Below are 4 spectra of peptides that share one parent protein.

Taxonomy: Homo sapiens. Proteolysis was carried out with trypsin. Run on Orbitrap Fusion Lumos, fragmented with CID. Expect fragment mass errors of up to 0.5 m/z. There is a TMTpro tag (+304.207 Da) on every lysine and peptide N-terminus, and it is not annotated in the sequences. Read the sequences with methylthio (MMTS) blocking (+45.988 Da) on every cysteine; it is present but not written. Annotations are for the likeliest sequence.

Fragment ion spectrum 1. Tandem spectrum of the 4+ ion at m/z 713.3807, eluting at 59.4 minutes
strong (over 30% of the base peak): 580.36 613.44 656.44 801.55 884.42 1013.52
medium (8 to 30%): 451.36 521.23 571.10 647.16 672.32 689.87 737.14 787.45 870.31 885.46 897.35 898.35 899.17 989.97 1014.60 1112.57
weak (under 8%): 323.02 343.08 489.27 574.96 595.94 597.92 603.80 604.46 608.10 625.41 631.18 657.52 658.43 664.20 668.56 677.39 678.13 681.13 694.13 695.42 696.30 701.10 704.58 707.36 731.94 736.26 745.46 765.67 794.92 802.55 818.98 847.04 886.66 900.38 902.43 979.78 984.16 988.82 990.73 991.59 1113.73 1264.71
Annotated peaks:
ion	m/z
y(7)	787.45
y(8)	884.42
y(9)	1013.52
y(10)	1112.57
y(11)^2	625.41
y(12)^2	689.87
b(6)^2	597.92
b(7)^2	672.32
b(8)^2	737.14
b(9)^2	801.55
b(10)^2	870.31
b(10)^3	580.36
b(11)^3	613.44
b(12)^2	984.16
b(12)^3	656.44
y(9) M+1	1014.60
y(10) M+1	1113.73
Putative IDs:
#1 KGVSTLCEEHVEPETTLPAR: 0.99

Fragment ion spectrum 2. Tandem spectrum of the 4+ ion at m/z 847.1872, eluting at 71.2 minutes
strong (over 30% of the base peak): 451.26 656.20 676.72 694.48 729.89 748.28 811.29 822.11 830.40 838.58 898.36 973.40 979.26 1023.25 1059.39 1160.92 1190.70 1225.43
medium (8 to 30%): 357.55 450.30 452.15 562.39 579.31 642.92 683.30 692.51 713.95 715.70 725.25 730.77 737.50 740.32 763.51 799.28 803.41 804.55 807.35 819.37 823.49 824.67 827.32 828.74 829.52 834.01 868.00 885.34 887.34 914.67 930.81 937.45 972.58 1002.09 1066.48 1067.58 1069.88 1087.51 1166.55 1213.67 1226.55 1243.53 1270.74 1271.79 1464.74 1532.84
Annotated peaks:
ion	m/z
y(1)	451.26
y(2)	579.31
y(3)	694.48
y(4)	823.49
y(5)	937.45
y(6)	1066.48
y(7)	1213.67
y(8)	1270.74
b(1)	737.50
b(6)^2	656.20
b(7)^2	729.89
b(9)^2	822.11
b(11)^2	972.58
b(12)^2	1023.25
b(14)^2	1087.51
b(15)^2	1160.92
b(16)^2	1225.43
y(2)-NH3	562.39
y(1) M+1	452.15
y(6) M+1	1067.58
y(8) M+1	1271.79
Putative IDs:
#1 KWTGTQFGQWDTAGFENEDQK: 0.99

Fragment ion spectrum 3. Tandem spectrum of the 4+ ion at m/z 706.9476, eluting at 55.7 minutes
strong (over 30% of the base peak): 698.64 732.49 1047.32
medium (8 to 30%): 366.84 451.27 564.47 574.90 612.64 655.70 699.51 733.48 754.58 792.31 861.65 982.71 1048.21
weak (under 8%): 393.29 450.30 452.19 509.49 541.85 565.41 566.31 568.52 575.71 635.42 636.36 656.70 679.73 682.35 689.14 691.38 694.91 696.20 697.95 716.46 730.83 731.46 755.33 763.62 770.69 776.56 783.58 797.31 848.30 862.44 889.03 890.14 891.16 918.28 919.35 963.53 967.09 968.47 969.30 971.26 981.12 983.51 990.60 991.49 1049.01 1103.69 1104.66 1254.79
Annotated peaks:
ion	m/z
y(1)	451.27
y(2)	564.47
y(3)	635.42
y(4)	732.49
y(4)^2	366.84
y(6)	990.60
y(7)	1103.69
b(5)^2	763.62
b(7)^3	574.90
b(8)^2	918.28
b(8)^3	612.64
b(9)^2	982.71
b(9)^3	655.70
b(10)^2	1047.32
b(10)^3	698.64
b(13)^3	792.31
b(12)^3 or b(5)-H2O^2	754.58
b(7)^2 or y(5)	861.65
y(1) M+1	452.19
y(2) M+1	565.41
y(3) M+1	636.36
y(4) M+1	733.48
y(6) M+1	991.49
Putative IDs:
#1 KKVEQPVIEEPALK: 0.99

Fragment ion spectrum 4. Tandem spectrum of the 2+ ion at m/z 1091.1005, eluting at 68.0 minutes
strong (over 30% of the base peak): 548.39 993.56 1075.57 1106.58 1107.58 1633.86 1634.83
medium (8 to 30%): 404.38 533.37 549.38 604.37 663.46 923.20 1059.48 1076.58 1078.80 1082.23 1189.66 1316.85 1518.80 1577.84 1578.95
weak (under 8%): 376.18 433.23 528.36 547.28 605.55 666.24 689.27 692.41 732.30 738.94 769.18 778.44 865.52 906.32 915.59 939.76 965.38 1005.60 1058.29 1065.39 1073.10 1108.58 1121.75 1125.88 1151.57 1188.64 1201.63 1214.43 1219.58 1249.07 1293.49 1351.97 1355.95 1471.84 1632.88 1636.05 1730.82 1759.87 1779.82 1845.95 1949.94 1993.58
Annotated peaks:
ion	m/z
y(2)	548.39
y(3)	663.46
y(4)	778.44
y(5)	865.52
y(7)	1075.57
y(8)	1188.64
y(11)	1577.84
b(1)	404.38
b(2)	533.37
b(3)	604.37
b(6)	993.56
b(7)	1106.58
b(9)	1316.85
b(11)	1518.80
b(12)	1633.86
b(13)	1730.82
y(13)-H2O	1759.87
a(1)	376.18
parent-H2O^2	1082.23
y(2) M+1	549.38
b(3) M+1	605.55
y(7) M+1	1076.58
b(7) M+1	1107.58
y(11) M+1	1578.95
b(12) M+1	1634.83
Putative IDs:
#1 VEAPEYIPISDDPK: 0.99

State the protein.
Lysine-rich nucleolar protein 1 (KNOP1, Q1ED39).

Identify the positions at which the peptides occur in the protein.
KGVSTLCEEHVEPETTLPAR (72-91), VEAPEYIPISDDPK (250-263), KKVEQPVIEEPALK (274-287), KWTGTQFGQWDTAGFENEDQK (353-373).

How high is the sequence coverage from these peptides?
Covered residues: 69/458 (15%).